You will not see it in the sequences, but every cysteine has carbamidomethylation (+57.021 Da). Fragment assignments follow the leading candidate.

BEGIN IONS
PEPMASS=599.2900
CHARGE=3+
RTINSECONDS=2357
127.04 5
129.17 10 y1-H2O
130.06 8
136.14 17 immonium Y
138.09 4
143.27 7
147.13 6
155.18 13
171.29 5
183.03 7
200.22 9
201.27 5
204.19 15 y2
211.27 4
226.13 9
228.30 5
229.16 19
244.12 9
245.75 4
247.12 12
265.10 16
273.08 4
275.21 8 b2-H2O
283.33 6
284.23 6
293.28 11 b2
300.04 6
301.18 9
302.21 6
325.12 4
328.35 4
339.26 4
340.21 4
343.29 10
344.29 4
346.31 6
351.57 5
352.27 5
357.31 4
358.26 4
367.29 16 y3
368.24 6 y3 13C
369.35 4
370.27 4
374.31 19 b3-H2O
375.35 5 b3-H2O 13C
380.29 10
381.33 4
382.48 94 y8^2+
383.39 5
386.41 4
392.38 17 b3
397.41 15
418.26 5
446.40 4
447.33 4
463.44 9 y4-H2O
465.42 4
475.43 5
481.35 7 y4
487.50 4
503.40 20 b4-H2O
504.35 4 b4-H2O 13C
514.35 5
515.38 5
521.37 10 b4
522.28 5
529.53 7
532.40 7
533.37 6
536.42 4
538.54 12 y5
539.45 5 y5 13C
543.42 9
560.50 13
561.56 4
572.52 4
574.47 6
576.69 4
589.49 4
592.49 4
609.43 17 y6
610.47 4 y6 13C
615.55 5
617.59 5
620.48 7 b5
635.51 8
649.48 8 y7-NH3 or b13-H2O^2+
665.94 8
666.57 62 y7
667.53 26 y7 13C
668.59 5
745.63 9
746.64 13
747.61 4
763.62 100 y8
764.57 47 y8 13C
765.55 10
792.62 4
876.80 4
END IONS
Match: EYVEVQDGLPGAGNYGK
ID confidence: 99%
PTMs: none
Formula: C79H118N20O28
Mass error: +3.2 ppm
Intensity explained: 54%
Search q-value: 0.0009
Precursor neutral mass: 1794.848 Da
Order taken from the database: E1-Y2, Q6-L9, G16-K17

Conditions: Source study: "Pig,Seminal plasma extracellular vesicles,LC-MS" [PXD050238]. Species of origin: Sus scrofa domesticus. Extracellular vesicles isolated from seminal plasma by differential ultracentrifugation and 0.22 µm filtration; lysed in 8 M urea, reduced, alkylated, trypsin-digested by FASP; C18 nano-LC with 12-step separation on Orbitrap Fusion, data-dependent MS/MS. Experimental condition: strain: Yorkshire; material: seminal plasma extracellular vesicles; extract: ultracentrifugation-isolated vesicles, urea lysis, FASP trypsin digest. Digestion: trypsin. Spectra from Orbitrap Fusion, fragmentation method HCD. The fragment scans are low resolution (about ±0.5 m/z).